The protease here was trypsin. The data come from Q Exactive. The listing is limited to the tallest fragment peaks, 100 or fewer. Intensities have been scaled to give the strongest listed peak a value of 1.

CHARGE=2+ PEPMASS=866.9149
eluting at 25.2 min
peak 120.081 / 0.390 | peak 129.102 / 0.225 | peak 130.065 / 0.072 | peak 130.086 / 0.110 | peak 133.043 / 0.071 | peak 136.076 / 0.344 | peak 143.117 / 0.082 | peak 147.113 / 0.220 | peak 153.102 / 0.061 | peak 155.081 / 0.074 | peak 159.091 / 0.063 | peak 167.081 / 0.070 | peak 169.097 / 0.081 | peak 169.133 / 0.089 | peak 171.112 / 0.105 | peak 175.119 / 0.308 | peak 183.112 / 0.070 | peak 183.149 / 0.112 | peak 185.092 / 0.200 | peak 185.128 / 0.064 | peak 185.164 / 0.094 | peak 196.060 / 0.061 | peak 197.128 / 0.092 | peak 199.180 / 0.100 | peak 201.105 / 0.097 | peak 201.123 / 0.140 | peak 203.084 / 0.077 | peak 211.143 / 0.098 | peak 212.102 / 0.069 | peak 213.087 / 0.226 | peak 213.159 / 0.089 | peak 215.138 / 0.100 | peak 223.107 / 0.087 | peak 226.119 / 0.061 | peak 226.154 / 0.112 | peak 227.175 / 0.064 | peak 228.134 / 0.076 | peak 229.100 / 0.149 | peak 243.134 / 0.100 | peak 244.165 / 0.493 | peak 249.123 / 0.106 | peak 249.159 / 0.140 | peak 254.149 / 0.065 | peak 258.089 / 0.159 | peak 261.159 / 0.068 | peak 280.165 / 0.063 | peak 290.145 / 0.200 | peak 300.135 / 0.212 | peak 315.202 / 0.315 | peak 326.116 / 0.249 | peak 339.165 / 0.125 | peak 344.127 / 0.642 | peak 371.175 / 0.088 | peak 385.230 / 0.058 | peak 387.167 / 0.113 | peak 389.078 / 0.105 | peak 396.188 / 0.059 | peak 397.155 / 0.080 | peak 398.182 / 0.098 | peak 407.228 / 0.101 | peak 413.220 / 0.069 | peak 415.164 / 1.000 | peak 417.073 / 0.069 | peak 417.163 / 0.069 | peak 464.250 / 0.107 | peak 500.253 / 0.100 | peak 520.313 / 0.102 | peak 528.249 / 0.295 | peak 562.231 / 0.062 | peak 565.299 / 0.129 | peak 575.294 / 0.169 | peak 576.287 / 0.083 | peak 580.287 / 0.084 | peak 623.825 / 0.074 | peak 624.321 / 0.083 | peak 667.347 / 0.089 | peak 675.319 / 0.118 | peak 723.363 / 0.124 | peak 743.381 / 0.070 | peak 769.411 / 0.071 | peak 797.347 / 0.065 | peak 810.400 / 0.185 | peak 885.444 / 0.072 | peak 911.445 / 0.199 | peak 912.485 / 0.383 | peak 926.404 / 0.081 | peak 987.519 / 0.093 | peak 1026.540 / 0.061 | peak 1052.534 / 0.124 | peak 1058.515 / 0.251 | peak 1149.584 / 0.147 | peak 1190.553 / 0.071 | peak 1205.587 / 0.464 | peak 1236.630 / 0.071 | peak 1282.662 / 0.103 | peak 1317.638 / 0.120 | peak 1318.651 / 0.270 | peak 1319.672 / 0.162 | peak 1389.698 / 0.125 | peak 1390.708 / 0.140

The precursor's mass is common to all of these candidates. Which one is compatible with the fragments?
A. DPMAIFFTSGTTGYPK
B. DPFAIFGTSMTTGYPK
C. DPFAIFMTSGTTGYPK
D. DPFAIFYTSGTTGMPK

A fits best.

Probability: 0.99
Ion assignments: Imm-F = 120.081, y1-H2O+ = 129.102, y1-NH3+ = 130.086, Imm-Y = 136.076, y1+ = 147.113, a2+ = 185.092, int(AI) = 185.128, int(PM-CO) = 201.105, int(MA) = 203.084, b2+ = 213.087, y2-H2O+ = 226.154, int(PM) = 229.100, y2+ = 244.165, int(FT) = 249.123, int(IF) = 261.159, int(PMA) = 300.135, b3-H2O+ = 326.116, b3+ = 344.127, a4+ = 387.167, int(FFT) = 396.188, b4-H2O+ = 397.155, y3+ = 407.228, int(PMAI) = 413.220, b4+ = 415.164, y4+ = 464.250, a5+ = 500.253, b5+ = 528.249, y5+ = 565.299, b6+ = 675.319, y7+ = 723.363, y8+ = 810.400, y9+ = 911.445, y10+ = 1058.515, y11+ = 1205.587, y12+ = 1318.651, y13+ = 1389.698, y13+ isotope = 1390.708